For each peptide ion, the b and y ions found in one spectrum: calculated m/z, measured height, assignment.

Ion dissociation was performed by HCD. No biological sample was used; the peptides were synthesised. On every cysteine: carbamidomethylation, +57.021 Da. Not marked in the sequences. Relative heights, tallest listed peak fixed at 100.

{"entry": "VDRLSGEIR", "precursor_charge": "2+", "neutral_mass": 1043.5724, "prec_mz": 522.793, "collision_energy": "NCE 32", "peakList": [[175.119, 56, "y1"], [215.103, 6, "b2"], [288.203, 34, "y2"], [371.204, 13, "b3"], [415.746, 100, "y7^2+"], [473.259, 5, "y8^2+"], [474.267, 7, "y4"], [561.299, 25, "y5"], [674.383, 28, "y6"], [757.384, 60, "b7"], [870.468, 17, "b8"]]}

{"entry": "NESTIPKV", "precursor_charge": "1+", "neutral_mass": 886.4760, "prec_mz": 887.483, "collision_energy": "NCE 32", "peakList": [[244.093, 24, "b2"], [246.181, 10, "y2"], [331.125, 6, "b3"], [343.234, 100, "y3"], [432.173, 12, "b4"], [456.318, 8, "y4"], [545.257, 5, "b5"], [644.398, 4, "y6"]]}

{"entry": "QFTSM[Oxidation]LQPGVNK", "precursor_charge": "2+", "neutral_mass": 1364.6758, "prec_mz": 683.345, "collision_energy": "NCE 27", "peakList": [[147.113, 4, "y1"], [261.156, 21, "y2"], [276.134, 11, "b2"], [360.224, 2, "y3"], [377.182, 4, "b3"], [417.246, 4, "y4"], [451.742, 2, "y8^2+"], [495.258, 3, "y9^2+"], [514.298, 100, "y5"], [545.782, 3, "y10^2+"], [611.249, 1, "b5"], [619.316, 1, "y11^2+"], [642.357, 22, "y6"], [724.333, 4, "b6"], [755.441, 12, "y7"], [852.392, 5, "b7"], [902.476, 6, "y8"], [989.508, 10, "y9"], [1090.556, 16, "y10"], [1105.535, 1, "b10"], [1237.625, 1, "y11"]]}

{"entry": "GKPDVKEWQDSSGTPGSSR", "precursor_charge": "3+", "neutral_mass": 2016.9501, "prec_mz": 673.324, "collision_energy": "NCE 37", "peakList": [[175.119, 14, "y1"], [186.124, 45, "b2"], [252.132, 19, "y5^2+"], [262.151, 5, "y2"], [349.183, 5, "y3"], [406.204, 17, "y4"], [503.257, 100, "y5"], [604.305, 10, "y6"], [661.326, 38, "y7"], [748.358, 33, "y8"], [761.350, 10, "y14^2+"], [810.884, 3, "y15^2+"], [835.390, 56, "y9"], [916.924, 7, "y17^2+"], [950.417, 44, "y10"], [1078.476, 23, "y11"], [1264.555, 31, "y12"], [1393.598, 26, "y13"], [1521.693, 5, "y14"], [1735.788, 2, "y16"]]}